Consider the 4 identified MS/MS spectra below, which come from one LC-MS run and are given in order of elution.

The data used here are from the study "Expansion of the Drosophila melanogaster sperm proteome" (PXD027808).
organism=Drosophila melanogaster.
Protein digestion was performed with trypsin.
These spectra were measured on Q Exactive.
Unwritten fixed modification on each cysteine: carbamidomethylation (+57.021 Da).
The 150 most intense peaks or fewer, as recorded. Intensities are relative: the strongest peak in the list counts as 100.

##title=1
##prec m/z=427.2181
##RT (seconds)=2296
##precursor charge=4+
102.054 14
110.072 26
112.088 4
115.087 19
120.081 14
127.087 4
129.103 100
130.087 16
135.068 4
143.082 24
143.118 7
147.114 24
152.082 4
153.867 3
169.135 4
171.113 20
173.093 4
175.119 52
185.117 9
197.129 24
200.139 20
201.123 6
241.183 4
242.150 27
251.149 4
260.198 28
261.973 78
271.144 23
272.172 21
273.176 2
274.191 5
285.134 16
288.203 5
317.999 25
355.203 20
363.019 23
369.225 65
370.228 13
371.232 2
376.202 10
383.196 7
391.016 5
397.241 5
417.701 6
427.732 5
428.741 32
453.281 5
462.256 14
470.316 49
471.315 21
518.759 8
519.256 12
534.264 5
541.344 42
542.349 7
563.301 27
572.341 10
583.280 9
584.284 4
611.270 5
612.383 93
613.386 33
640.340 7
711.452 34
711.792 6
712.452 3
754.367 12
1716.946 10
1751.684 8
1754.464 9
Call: AKVEAEHAAEEATPPR
Confidence: 90%
Lower-ranked matches: n/a
Assigned peaks: 175.119 [y1], 272.172 [y2], 369.225 [y3], 185.117 [y3²⁺], 200.139 [b2], 383.196 [b7²⁺], 518.759 [b10²⁺], 583.280 [b11²⁺], 102.054 [imm(E)], 110.072 [imm(H)], 112.088 [imm(R-NH3)], 273.176 [y2 iso1], 370.228 [y3 iso1], 371.232 [y3 iso2]

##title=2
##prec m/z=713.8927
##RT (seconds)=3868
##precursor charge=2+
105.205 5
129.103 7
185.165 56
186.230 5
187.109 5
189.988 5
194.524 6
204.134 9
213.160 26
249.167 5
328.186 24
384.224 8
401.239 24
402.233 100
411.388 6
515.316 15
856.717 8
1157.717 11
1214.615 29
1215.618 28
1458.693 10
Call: IVDVDQELLPTGK
Confidence: 90%
Lower-ranked matches: n/a
Assigned peaks: 204.134 [y2], 402.233 [y4], 515.316 [y5], 1214.615 [y11], 213.160 [b2], 328.186 [b3], 129.103 [y1-H2O], 187.109 [y2-NH3], 384.224 [y4-H2O], 185.165 [a2], 1215.618 [y11 iso1]

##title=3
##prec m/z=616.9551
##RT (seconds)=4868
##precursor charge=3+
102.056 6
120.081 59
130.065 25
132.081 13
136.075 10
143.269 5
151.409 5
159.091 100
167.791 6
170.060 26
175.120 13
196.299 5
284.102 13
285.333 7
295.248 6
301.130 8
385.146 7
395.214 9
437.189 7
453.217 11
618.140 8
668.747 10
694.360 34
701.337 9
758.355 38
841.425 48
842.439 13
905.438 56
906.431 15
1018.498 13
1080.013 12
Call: WNTENWLFGEIM[Oxidation]HR
Confidence: 90%
Lower-ranked matches: n/a
Assigned peaks: 175.120 [y1], 701.337 [y5], 758.355 [y6], 905.438 [y7], 453.217 [y7²⁺], 1018.498 [y8], 301.130 [b2], 395.214 [y3-CH4SO], 694.360 [y6-CH4SO], 841.425 [y7-CH4SO], 284.102 [b2-NH3], 385.146 [b3-NH3], 102.056 [imm(E)], 120.081 [imm(F)], 159.091 [imm(W)]

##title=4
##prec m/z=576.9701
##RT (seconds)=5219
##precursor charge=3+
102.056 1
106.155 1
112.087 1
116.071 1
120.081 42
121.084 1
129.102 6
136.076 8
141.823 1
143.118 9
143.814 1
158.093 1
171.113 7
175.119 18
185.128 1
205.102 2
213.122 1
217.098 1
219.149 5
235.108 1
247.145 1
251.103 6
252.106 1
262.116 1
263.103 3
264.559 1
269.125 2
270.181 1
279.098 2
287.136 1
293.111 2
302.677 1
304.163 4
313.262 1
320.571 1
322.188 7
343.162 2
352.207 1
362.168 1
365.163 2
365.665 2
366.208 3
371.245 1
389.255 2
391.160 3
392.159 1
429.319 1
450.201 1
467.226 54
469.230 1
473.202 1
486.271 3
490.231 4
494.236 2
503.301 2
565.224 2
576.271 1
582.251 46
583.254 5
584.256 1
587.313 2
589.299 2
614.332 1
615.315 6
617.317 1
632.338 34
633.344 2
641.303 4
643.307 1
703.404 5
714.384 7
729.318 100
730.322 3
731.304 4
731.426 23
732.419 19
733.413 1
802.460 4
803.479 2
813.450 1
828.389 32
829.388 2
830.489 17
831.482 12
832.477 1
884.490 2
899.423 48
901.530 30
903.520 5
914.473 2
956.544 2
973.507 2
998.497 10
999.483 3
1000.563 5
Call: KLFNEVVAVFDYER
Confidence: 99%
Lower-ranked matches: n/a
Assigned peaks: 175.119 [y1], 304.163 [y2], 467.226 [y3], 582.251 [y4], 729.318 [y5], 365.163 [y5²⁺], 828.389 [y6], 899.423 [y7], 998.497 [y8], 389.255 [b3], 503.301 [b4], 632.338 [b5], 366.208 [b6²⁺], 830.489 [b7], 158.093 [y1-NH3], 287.136 [y2-NH3], 450.201 [y3-NH3], 565.224 [y4-NH3], 371.245 [b3-H2O], 486.271 [b4-NH3], 614.332 [b5-H2O], 615.315 [b5-NH3], 714.384 [b6-NH3], 813.450 [b7-NH3], 884.490 [b8-NH3], 143.118 [int(VA-CO)], 171.113 [int(VA)], 219.149 [int(VF-CO)], 235.108 [int(FD-CO)], 247.145 [int(VF)], 251.103 [int(DY-CO)], 262.116 [int(FN)], 263.103 [int(FD)], 270.181 [int(VVA)], 279.098 [int(DY)], 293.111 [int(YE)], 343.162 [int(NEV)], 362.168 [int(VFD)], 391.160 [int(FNE)], 490.231 [int(FNEV)], 102.056 [imm(E)], 112.087 [imm(R-NH3)], 120.081 [imm(F)], 136.076 [imm(Y)], 121.084 [imm(F) iso1], 252.106 [int(DY-CO) iso1], 583.254 [y4 iso1], 584.256 [y4 iso2], 633.344 [b5 iso1], 730.322 [y5 iso1], 829.388 [y6 iso1]